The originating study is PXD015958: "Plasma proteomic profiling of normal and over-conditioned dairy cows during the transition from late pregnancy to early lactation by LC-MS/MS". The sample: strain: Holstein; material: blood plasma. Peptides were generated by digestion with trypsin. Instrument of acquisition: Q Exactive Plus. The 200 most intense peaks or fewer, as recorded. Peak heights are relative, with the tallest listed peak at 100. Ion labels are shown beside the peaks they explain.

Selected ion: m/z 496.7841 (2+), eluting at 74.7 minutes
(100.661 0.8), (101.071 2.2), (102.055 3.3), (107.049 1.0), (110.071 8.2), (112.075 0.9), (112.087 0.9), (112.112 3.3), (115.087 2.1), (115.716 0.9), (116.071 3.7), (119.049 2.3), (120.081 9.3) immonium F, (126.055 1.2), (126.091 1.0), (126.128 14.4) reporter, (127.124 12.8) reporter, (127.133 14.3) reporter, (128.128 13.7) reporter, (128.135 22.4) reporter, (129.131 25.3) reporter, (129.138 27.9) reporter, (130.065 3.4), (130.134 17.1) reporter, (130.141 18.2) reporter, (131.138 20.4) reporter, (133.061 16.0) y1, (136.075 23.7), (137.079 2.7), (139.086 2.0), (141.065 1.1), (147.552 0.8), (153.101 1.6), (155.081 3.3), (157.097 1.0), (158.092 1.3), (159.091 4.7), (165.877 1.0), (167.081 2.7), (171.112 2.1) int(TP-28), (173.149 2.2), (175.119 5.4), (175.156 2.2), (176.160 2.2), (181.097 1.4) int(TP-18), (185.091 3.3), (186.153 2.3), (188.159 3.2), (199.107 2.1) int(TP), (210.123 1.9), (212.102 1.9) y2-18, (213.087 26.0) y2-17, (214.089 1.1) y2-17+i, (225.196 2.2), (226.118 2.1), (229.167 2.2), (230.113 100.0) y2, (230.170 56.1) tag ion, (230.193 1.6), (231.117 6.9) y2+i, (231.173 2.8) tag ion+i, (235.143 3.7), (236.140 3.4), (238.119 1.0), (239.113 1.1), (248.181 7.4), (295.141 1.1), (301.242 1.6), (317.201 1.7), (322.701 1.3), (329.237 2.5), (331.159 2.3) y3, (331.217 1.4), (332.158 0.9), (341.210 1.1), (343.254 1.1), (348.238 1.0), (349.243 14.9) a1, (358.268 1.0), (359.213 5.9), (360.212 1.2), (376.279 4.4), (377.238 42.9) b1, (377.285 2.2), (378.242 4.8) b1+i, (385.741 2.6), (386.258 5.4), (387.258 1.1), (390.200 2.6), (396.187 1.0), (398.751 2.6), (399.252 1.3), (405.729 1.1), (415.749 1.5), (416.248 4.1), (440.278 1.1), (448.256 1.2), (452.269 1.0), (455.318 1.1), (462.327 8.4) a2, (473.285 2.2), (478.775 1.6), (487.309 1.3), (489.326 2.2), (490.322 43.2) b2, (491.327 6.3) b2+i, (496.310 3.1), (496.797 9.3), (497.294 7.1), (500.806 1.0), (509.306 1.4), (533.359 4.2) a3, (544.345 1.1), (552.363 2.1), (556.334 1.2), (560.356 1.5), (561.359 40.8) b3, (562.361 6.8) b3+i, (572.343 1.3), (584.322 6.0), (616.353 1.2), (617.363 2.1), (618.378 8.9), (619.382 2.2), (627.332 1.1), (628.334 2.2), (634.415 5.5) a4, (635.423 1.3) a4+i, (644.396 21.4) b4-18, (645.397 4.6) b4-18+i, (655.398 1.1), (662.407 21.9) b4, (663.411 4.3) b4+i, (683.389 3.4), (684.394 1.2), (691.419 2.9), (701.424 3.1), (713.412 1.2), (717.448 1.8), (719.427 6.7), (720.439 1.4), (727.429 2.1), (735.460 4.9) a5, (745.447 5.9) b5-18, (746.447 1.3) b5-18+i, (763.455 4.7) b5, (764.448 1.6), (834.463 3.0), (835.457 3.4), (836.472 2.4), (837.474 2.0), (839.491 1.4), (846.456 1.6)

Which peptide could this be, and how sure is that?
(tmt)-FLATTPN
Certainty: confident

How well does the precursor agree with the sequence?
By calculation the m/z is 496.7843, which means an error of -0.5 ppm.